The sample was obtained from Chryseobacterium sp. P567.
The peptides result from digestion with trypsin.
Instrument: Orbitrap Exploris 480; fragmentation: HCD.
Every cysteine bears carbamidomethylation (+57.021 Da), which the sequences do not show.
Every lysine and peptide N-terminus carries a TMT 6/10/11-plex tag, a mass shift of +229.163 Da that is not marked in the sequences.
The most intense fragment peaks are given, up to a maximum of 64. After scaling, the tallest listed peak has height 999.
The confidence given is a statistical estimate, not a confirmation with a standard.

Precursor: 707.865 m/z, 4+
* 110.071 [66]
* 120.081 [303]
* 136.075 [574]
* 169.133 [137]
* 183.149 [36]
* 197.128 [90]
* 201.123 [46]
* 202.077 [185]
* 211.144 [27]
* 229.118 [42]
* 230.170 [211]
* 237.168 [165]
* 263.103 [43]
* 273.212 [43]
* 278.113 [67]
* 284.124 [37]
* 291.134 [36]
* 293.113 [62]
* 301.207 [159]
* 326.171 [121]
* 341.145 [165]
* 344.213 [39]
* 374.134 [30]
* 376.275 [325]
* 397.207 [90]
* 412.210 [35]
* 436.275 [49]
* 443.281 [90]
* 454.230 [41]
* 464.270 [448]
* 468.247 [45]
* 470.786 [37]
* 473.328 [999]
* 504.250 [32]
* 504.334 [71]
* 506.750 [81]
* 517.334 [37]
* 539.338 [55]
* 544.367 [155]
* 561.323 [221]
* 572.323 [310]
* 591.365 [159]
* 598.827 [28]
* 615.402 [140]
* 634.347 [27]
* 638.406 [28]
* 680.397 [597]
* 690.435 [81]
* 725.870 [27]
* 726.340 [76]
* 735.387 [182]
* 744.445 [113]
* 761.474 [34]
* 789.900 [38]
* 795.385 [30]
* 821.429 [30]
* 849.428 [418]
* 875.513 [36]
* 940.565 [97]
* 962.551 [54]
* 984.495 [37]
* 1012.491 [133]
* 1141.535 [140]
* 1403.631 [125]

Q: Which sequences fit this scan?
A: NVEYNYEFDIVSDAPVEAAPK (confidence 0.99)

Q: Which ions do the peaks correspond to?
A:
473.328: y(2)
136.075: imm(Y)
849.428: b(5)
376.275: y(1)
572.323: b(3)
120.081: imm(F)
230.170: tag ion
735.387: b(4)
237.168: y(2)++
544.367: y(3)
1141.535: b(7)
615.402: y(4)
169.133: internal PV-CO
1012.491: b(6)
1403.631: b(9)
326.171: internal PVE
744.445: y(5)
940.565: y(7)
197.128: internal PV
443.281: b(2)
397.207: internal APVE
278.113: internal YN
293.113: internal EY
201.123: internal VE-CO
468.247: internal PVEAA
263.103: internal FD
229.118: internal VE
344.213: b(1)
984.495: a(6)
284.124: internal DAP
470.786: y(7)++
821.429: a(5)
598.827: y(10)-NH3++

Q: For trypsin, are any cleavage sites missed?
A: No missed sites.

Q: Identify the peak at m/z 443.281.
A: The m/z 443.281 peak is b(2), meaning the first 2 residues (NV), charge 1+.